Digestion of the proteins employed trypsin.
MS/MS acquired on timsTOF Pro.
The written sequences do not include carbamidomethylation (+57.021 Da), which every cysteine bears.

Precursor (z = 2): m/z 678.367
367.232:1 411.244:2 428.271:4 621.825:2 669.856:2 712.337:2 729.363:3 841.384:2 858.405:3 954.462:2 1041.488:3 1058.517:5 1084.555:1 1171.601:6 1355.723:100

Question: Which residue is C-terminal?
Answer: Arginine, written R.

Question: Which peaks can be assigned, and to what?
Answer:
m/z 428.27: y3 +RPR
m/z 729.36: y6 +GED
m/z 858.41: y7 +E
m/z 1058.52: y9 +SL
m/z 1171.60: y10 +L
m/z 621.83: y11 2+ +A
m/z 1084.56: b10
m/z 411.24: y3-NH3
m/z 712.34: y6-NH3
m/z 841.38: y7-NH3
m/z 954.46: y8-NH3
m/z 1041.49: y9-NH3
m/z 367.23: b4-H2O
m/z 669.86: precursor-NH3 2+
m/z 1355.72: precursor

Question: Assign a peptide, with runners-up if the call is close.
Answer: IALSLEGEDRPR
Estimated confidence: secure
Alternatives: n/a

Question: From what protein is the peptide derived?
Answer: Uncharacterized protein (A0A8C2Q4V1, Cyprinus carpio), residues 375 to 386 (other genes whose proteins hold it: 7).

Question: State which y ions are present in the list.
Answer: y3, y6, y7, y9, y10 and y11.